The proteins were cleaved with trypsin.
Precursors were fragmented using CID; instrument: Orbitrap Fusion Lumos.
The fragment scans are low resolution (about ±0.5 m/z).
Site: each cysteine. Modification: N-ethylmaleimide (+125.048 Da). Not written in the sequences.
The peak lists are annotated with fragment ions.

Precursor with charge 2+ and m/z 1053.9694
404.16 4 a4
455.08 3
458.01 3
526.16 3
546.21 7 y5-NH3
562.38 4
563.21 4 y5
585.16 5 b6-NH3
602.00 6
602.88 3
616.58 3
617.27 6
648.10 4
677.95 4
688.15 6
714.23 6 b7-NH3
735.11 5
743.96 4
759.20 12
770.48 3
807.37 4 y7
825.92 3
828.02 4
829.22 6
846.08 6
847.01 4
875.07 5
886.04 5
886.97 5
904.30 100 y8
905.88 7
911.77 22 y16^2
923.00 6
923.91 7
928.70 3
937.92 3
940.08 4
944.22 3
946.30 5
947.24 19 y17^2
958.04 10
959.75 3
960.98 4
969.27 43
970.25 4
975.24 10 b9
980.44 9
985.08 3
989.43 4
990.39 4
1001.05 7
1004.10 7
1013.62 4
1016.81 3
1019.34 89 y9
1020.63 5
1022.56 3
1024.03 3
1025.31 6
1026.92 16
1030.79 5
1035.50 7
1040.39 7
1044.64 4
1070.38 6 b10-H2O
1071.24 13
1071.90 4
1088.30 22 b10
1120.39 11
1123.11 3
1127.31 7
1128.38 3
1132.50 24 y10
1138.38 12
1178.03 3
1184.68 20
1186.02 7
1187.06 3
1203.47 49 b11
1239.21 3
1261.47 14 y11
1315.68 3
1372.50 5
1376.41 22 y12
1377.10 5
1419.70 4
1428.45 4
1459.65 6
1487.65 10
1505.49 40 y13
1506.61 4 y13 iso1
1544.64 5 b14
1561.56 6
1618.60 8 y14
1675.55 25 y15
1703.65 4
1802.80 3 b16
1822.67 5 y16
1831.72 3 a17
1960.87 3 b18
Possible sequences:
#1 VNAFGIEDEIDPEDEEGTK 99%
Elemental formula: C89H135N21O38
Theoretical neutral mass: 2105.9277 Da